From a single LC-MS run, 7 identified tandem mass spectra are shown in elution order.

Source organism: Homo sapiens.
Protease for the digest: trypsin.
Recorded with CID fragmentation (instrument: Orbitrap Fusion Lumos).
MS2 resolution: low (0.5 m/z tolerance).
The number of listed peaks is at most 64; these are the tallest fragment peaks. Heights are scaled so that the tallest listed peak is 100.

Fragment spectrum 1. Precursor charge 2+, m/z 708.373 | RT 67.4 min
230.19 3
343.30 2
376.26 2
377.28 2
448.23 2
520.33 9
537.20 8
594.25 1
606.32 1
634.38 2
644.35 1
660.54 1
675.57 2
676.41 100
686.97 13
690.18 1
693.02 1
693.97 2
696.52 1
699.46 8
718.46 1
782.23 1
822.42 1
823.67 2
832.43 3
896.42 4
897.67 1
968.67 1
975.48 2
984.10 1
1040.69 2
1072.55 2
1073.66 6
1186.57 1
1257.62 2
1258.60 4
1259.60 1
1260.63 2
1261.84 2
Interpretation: (tmt)-FAWM(ox)DGSK(tmt)
Confidence: 90%
Mods: a TMT 6/10/11-plex tag on the N-terminus, oxidation on M4 and a TMT 6/10/11-plex tag on K8
Fragment annotation:
m/z 376.26: y1
m/z 520.33: y3
m/z 896.42: b5
m/z 699.46: parent-H2O^2+

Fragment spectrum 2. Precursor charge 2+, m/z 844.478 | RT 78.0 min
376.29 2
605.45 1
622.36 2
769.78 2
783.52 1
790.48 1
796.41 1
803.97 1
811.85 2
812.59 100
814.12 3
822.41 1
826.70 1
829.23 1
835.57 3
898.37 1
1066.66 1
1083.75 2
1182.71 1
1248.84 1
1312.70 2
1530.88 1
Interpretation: (tmt)-M(ox)EVGQYIFVK(tmt)
Confidence: 90%
Mods: a TMT 6/10/11-plex tag on the N-terminus, oxidation on M1 and a TMT 6/10/11-plex tag on K10
Fragment annotation:
m/z 376.29: y1
m/z 622.36: y3
m/z 1083.75: y7
m/z 790.48: b5
m/z 1312.70: b9
m/z 835.57: parent-H2O^2+

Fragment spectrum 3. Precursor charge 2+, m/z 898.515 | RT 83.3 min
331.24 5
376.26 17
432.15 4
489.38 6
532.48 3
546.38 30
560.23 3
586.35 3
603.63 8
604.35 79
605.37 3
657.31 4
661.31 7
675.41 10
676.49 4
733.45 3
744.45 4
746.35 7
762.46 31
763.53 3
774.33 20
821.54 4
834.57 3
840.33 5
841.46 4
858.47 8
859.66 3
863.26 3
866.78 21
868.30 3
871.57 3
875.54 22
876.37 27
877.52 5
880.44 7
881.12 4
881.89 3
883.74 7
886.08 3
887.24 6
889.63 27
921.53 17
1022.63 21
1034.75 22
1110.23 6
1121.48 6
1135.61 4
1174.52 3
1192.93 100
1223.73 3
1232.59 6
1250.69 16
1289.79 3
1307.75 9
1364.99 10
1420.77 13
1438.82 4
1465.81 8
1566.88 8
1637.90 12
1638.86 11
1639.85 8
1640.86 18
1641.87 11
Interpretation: (tmt)-TNLYISEAEGLK(tmt)
Confidence: 90%
Other possibilities: (tmt)-TTNESLLTSFPK(tmt) (5%)
Another sequence also explains some of the peaks.
Mods: a TMT 6/10/11-plex tag on the N-terminus and a TMT 6/10/11-plex tag on K12
Fragment annotation under the best match:
m/z 376.26: y1
m/z 489.38: y2
m/z 546.38: y3
m/z 675.41: y4
m/z 746.35: y5
m/z 875.54: y6
m/z 1465.81: y11
m/z 733.45: y11^2+
m/z 331.24: b1
m/z 834.57: b5
m/z 921.53: b6
m/z 1121.48: b8
m/z 1250.69: b9
m/z 1307.75: b10
m/z 1420.77: b11
m/z 858.47: y6-NH3
m/z 1232.59: b9-H2O
m/z 1289.79: b10-H2O
m/z 1022.63: a7
m/z 889.63: parent-H2O^2+
m/z 859.66: y6-NH3 isotope

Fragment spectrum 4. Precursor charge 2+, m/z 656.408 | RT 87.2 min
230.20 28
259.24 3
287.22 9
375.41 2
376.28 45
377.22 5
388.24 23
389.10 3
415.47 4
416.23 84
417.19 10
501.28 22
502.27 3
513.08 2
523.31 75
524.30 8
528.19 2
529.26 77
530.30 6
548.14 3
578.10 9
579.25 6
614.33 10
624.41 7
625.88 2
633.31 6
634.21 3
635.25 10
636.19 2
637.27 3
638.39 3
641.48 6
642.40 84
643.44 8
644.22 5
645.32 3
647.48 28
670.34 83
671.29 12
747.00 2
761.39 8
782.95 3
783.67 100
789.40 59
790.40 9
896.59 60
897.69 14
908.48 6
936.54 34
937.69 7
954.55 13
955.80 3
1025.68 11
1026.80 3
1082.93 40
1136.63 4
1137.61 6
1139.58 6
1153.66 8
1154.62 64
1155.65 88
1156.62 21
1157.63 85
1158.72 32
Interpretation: (tmt)-GEILFFK(tmt)
Confidence: 99%
Mods: a TMT 6/10/11-plex tag on the N-terminus and a TMT 6/10/11-plex tag on K7
Fragment annotation:
m/z 376.28: y1
m/z 523.31: y2
m/z 670.34: y3
m/z 783.67: y4
m/z 896.59: y5
m/z 1025.68: y6
m/z 287.22: b1
m/z 416.23: b2
m/z 529.26: b3
m/z 642.40: b4
m/z 789.40: b5
m/z 936.54: b6
m/z 624.41: b4-H2O
m/z 259.24: a1
m/z 388.24: a2
m/z 501.28: a3
m/z 614.33: a4
m/z 647.48: parent-H2O^2+
m/z 377.22: y1 isotope
m/z 417.19: b2 isotope
m/z 524.30: y2 isotope
m/z 530.30: b3 isotope
m/z 643.44: b4 isotope
m/z 671.29: y3 isotope
m/z 790.40: b5 isotope
m/z 897.69: y5 isotope
m/z 937.69: b6 isotope
m/z 1026.80: y6 isotope

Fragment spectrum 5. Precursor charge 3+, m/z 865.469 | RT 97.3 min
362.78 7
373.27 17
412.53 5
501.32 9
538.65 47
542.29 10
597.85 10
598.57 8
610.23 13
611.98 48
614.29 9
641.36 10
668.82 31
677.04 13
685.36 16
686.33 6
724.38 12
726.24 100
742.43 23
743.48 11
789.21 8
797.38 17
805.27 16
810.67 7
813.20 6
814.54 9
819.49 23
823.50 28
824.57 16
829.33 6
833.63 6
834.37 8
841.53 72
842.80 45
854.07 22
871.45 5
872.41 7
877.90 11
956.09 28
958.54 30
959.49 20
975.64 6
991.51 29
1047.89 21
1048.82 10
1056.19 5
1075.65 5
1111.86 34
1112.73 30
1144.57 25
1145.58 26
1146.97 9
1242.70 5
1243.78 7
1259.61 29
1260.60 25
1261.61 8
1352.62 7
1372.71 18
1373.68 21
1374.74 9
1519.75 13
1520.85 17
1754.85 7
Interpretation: (tmt)-ALQVTVPHFLDWSGEALQPTR
Confidence: 99%
Mods: a TMT 6/10/11-plex tag on the N-terminus
Fragment annotation:
m/z 373.27: y3
m/z 501.32: y4
m/z 614.29: y5
m/z 685.36: y6
m/z 814.54: y7
m/z 871.45: y8
m/z 958.54: y9
m/z 1144.57: y10
m/z 1259.61: y11
m/z 1372.71: y12
m/z 1519.75: y13
m/z 829.33: y14^2+
m/z 877.90: y15^2+
m/z 542.29: b3
m/z 641.36: b4
m/z 742.43: b5
m/z 841.53: b6
m/z 1075.65: b8
m/z 538.65: b8^2+
m/z 611.98: b9^2+
m/z 668.82: b10^2+
m/z 726.24: b11^2+
m/z 991.51: b16^2+
m/z 1047.89: b17^2+
m/z 1111.86: b18^2+
m/z 797.38: y7-NH3
m/z 724.38: b5-H2O
m/z 823.50: b6-H2O
m/z 686.33: y6 isotope
m/z 743.48: b5 isotope
m/z 824.57: b6-H2O isotope
m/z 959.49: y9 isotope
m/z 1260.60: y11 isotope

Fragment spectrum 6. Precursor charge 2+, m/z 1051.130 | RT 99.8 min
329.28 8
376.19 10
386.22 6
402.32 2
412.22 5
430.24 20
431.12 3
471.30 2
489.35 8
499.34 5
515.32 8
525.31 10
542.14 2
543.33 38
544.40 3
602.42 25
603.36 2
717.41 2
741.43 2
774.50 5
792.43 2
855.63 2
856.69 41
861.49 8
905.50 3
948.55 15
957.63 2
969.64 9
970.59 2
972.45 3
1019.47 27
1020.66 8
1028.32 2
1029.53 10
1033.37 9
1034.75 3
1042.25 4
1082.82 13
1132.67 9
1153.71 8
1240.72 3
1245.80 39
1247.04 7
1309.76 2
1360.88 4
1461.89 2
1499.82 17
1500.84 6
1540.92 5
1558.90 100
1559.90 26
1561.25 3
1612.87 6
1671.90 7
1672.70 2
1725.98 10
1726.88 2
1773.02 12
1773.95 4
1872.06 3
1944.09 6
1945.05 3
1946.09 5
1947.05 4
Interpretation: (tmt)-VTIPTDLIASSGDIIK(tmt)
Confidence: 99%
Mods: a TMT 6/10/11-plex tag on the N-terminus and a TMT 6/10/11-plex tag on K16
Fragment annotation:
m/z 376.19: y1
m/z 489.35: y2
m/z 602.42: y3
m/z 717.41: y4
m/z 774.50: y5
m/z 861.49: y6
m/z 948.55: y7
m/z 1019.47: y8
m/z 1132.67: y9
m/z 1245.80: y10
m/z 1360.88: y11
m/z 1461.89: y12
m/z 1558.90: y13
m/z 1671.90: y14
m/z 1773.02: y15
m/z 329.28: b1
m/z 430.24: b2
m/z 543.33: b3
m/z 741.43: b5
m/z 856.69: b6
m/z 969.64: b7
m/z 1082.82: b8
m/z 1153.71: b9
m/z 1240.72: b10
m/z 1499.82: b13
m/z 1612.87: b14
m/z 1725.98: b15
m/z 471.30: y2-H2O
m/z 1540.92: y13-H2O
m/z 412.22: b2-H2O
m/z 525.31: b3-H2O
m/z 1309.76: b11-H2O
m/z 402.32: a2
m/z 515.32: a3
m/z 1042.25: parent-H2O^2+
m/z 431.12: b2 isotope
m/z 544.40: b3 isotope
m/z 603.36: y3 isotope
m/z 970.59: b7 isotope
m/z 1020.66: y8 isotope
m/z 1500.84: b13 isotope
m/z 1559.90: y13 isotope
m/z 1726.88: b15 isotope
m/z 1773.95: y15 isotope

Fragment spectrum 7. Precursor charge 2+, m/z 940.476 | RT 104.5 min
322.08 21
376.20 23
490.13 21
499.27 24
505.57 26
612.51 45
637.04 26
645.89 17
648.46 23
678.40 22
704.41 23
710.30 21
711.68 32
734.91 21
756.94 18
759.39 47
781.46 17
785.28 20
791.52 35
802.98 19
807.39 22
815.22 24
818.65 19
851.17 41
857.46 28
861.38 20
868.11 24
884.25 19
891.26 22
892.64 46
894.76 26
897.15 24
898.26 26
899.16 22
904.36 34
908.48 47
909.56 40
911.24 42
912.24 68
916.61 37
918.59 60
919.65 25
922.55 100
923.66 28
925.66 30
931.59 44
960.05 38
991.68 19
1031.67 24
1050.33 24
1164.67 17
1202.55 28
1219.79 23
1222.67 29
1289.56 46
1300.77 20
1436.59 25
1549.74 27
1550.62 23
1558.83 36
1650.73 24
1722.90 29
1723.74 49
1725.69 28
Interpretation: (tmt)-TLFSLMQYSEEFR
Confidence: 99%
Mods: a TMT 6/10/11-plex tag on the N-terminus
Fragment annotation:
m/z 322.08: y2
m/z 1202.55: y9
m/z 1289.56: y10
m/z 1436.59: y11
m/z 1549.74: y12
m/z 678.40: b4
m/z 791.52: b5
m/z 922.55: b6
m/z 1300.77: b9
m/z 1558.83: b11
m/z 931.59: parent-H2O^2+
m/z 923.66: b6 isotope
m/z 1550.62: y12 isotope